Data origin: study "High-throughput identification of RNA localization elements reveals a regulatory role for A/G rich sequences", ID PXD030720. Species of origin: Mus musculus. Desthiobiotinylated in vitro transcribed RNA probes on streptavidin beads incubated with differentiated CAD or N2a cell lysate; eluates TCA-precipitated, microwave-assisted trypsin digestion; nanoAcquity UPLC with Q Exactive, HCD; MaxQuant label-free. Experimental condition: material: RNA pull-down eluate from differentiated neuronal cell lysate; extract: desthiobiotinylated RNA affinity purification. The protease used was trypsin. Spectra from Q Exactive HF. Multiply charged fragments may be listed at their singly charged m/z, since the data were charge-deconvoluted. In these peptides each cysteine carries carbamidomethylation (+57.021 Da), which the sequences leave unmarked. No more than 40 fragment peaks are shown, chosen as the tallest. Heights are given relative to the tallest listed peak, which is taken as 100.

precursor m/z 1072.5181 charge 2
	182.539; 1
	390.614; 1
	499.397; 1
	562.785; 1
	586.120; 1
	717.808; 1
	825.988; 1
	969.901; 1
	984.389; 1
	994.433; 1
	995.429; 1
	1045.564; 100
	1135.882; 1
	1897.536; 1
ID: none found